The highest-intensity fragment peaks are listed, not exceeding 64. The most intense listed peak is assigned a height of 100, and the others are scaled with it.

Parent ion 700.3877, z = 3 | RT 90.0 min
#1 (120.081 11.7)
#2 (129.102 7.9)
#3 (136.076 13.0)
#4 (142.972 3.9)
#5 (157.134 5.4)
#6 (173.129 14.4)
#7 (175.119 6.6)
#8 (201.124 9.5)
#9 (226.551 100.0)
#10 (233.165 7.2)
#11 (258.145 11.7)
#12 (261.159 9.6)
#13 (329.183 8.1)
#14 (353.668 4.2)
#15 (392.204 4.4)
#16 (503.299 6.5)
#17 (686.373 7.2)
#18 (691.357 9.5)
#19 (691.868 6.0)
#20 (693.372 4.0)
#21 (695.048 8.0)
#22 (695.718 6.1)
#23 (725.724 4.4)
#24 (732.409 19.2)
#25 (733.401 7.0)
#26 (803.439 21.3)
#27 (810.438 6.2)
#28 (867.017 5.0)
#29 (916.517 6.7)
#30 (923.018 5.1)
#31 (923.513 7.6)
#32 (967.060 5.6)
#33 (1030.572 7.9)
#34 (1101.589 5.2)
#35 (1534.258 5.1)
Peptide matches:
1. SLGAIASEVGIANLATQGLGTR (prob. 90%)
Modifications: none
Precursor mass error: +1.4 ppm
Intensity explained: 33%
From protein: Mitochondrial carrier protein (FOMPIDRAFT_1023356, S8E8D5)
Location: 263-284
Measured neutral mass: 2098.141 Da
Annotated peaks: a2 = 173.129, y1 = 175.119, b2 = 201.124, b3 = 258.145, b4 = 329.183, y5 = 503.299, y7 = 732.409, y8 = 803.439, b9-H2O = 810.438, y9 = 916.517, y10 = 1030.572, y11 = 1101.589

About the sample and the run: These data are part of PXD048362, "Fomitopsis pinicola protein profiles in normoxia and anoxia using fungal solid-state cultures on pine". Sample: Fomitopsis pinicola. Digest: trypsin. Measured on Orbitrap Exploris 480.